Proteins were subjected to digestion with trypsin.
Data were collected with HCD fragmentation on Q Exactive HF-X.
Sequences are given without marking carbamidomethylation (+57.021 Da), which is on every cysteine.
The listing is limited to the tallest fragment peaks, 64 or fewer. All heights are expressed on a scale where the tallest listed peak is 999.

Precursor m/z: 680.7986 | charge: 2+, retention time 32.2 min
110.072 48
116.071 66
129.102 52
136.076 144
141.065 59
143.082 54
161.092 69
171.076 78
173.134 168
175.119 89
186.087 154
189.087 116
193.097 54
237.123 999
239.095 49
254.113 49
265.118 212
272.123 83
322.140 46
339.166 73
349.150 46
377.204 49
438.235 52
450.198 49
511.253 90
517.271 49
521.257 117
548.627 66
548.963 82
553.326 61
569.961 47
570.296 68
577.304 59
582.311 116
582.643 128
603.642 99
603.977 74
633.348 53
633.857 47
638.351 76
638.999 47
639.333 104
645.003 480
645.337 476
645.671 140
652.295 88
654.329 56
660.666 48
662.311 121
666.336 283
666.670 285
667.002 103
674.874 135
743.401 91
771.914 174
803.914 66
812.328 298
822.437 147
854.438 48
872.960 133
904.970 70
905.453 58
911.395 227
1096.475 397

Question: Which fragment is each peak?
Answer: 237.123 -> a(2) | 1096.475 -> y(10) | 812.328 -> y(7) | 911.395 -> y(8) | 265.118 -> b(2) | 136.076 -> immonium Y | 521.257 -> y(5) | 652.295 -> y(6) | 129.102 -> y(1)-H2O | 450.198 -> b(4) | 377.204 -> y(3) | 322.140 -> b(3) | 349.150 -> internal YGQ

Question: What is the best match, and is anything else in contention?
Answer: TYGQVCMGSTEK (very high, 99%)